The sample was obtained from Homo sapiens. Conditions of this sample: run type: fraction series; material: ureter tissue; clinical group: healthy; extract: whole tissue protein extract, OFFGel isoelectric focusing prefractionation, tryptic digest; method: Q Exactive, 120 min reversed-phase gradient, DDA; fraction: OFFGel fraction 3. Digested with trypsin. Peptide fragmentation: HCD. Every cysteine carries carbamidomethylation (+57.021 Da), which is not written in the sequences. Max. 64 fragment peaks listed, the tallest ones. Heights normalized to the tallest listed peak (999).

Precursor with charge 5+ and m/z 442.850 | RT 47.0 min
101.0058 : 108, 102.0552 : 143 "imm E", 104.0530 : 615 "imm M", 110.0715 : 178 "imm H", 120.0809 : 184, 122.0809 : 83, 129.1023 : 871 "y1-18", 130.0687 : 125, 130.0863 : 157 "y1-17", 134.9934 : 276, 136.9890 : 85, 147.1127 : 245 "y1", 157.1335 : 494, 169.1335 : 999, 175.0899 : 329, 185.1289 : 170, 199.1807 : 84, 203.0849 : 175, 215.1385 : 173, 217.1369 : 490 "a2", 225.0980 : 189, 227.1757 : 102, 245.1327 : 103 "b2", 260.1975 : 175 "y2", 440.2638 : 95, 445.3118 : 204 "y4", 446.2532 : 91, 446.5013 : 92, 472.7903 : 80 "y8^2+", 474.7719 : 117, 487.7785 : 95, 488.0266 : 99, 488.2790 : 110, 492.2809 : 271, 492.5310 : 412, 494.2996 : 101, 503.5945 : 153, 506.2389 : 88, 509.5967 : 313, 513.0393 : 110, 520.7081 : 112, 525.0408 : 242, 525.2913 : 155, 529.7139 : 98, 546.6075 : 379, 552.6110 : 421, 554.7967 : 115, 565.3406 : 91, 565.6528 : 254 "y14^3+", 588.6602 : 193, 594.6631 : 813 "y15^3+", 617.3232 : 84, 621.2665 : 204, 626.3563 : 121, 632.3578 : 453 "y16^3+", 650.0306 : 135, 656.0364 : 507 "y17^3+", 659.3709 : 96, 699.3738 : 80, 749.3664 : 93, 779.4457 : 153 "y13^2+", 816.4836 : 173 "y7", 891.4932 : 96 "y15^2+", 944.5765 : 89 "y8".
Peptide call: LMALSHENEKLKEELGKLK
P(correct): 99%
From protein: Optineurin (OPTN, Q96CV9) | Position in protein: 97-115 | Taxon: Homo sapiens